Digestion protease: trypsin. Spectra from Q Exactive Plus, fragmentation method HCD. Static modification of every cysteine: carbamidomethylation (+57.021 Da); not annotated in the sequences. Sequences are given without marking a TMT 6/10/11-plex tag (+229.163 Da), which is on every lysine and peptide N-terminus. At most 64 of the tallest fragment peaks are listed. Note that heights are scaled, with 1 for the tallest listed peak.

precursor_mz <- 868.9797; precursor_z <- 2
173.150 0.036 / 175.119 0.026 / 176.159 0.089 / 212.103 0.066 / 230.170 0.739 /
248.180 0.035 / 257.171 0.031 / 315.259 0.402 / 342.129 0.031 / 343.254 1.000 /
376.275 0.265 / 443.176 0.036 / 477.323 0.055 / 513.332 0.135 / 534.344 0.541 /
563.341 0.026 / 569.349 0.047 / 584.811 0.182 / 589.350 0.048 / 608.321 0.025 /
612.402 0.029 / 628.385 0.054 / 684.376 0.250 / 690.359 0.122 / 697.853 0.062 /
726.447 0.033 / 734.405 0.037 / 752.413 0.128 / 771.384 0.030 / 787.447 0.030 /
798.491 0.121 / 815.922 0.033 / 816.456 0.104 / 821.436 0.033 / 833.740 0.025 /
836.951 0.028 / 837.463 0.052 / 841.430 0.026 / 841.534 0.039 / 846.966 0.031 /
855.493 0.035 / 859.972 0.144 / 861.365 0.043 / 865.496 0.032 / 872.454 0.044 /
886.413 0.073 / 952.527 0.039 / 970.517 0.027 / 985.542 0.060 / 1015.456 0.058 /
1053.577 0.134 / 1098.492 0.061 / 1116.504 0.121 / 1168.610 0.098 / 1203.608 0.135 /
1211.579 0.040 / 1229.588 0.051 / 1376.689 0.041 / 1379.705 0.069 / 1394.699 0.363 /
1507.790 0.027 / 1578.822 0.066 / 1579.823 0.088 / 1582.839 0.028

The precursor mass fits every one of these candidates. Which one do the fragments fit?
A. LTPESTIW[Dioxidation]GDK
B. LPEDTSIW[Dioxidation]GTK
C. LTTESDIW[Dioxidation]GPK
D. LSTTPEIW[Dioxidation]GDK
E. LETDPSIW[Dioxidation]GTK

Answer: B, LPEDTSIW[Dioxidation]GTK. b and y ion matches: 4 for A, 17 for B, 4 for C, 4 for D and 12 for E.

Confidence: highly likely, 90%
Peak assignments:
mz,ion
343.254,b1
230.170,intact tag
534.344,y3
315.259,a1
1394.699,y10
376.275,y1
684.376,b4
584.811,y8++
859.972,parent-H2O++
1203.608,b8
1053.577,y7
752.413,y4
1168.610,y8
697.853,y10++
985.542,b7
477.323,y2
569.349,b3
872.454,b6
1376.689,y10-H2O
952.527,y6
734.405,y4-H2O
443.176,PEDT internal
865.496,y5
342.129,PED internal